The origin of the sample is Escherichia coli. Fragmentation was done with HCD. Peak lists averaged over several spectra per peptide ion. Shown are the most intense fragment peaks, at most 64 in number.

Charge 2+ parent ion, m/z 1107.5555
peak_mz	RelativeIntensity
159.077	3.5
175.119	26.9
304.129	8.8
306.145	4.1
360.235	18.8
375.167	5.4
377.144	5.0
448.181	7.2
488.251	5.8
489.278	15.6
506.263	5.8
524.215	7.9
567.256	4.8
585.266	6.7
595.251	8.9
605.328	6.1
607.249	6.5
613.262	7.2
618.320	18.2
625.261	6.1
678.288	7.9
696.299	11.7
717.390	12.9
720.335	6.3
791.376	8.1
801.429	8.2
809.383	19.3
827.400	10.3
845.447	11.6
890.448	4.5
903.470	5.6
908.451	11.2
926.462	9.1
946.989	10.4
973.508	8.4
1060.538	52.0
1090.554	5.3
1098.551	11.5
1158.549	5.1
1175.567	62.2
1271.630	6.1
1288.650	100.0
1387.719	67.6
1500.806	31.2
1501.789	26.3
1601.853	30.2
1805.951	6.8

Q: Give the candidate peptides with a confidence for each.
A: ASYSGFTLVLDSQQVEEGKR (99%)

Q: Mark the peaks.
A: b2 (159.08), y1 (175.12), b3-H2O (304.13), int GFT (306.15), y3 (360.24), b5-H2O (448.18), y4 (489.28), a6 (585.27), b6-H2O (595.25), b6 (613.26), y5 (618.32), b7-H2O (696.30), y6 (717.39), y14^2+ (801.43), b8-H2O (809.38), b8 (827.40), y7 (845.45), y16^2+ (903.47), b9-H2O (908.45), b9 (926.46), y17^2+ (946.99), y8 (973.51), y9 (1060.54), precursor-H2O^2+ (1098.55), y10-NH3 (1158.55), y10 (1175.57), y11-NH3 (1271.63), y11 (1288.65), y12 (1387.72), y13 (1500.81), y13 13C (1501.79), y14 (1601.85), y16 (1805.95)

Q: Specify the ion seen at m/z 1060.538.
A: At m/z 1060.538 the ion is y9, which denotes the last 9 residues (SQQVEEGKR), charge 1+.